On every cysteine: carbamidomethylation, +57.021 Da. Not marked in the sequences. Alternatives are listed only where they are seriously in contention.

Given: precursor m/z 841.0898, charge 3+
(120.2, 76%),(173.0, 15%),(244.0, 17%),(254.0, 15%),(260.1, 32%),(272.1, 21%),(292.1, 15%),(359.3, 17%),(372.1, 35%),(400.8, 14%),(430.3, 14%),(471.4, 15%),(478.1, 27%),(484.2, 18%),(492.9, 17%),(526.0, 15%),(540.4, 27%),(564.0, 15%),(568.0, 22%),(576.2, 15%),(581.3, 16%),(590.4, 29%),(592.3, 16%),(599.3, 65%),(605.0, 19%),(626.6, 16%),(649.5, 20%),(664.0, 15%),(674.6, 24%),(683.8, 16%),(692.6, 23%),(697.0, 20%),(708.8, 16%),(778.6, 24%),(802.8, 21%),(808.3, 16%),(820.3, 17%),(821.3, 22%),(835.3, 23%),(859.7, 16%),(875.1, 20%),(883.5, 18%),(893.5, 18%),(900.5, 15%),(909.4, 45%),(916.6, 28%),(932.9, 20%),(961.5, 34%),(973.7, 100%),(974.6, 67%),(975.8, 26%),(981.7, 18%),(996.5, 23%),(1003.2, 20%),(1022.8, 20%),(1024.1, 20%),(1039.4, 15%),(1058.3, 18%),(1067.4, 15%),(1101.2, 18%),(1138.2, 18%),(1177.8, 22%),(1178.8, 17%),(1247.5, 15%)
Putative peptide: DGAQLGHVMSNSFGFGGTNATLVLK
Certainty: 99%
Chemical formula: C110H173N31O35S | Calculated monoisotopic mass: 2520.2431 Da | Error: +1.8 ppm | Backbone bonds with an ion: 13 of 24 | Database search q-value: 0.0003 | Order taken from the database: D1-G2, L5-V8, N11-S12, G14-F15, T18-L22, L24-K25
Explained peaks:
260.1  y2
359.3  y3
859.7  y8
916.6  y9
973.7  y10
1177.8  y12
173.0  b2
244.0  b3
372.1  b4
778.6  b8
909.4  b9
996.5  b10
599.3  b12^2+
590.4  b12-H2O^2+
664.0  b13-H2O^2+
692.6  b14-H2O^2+
835.3  p-H2O^3+
120.2  imm F
974.6  y10 13C
1178.8  y12 13C

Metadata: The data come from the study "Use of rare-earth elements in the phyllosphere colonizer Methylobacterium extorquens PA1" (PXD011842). Derived from Methylorubrum extorquens PA1. Sample conditions: strain: PA1; material: bacterial cells. Enzyme: trypsin. The instrument was Orbitrap Fusion, and the fragmentation method was HCD. MS2 resolution: low (0.5 m/z tolerance).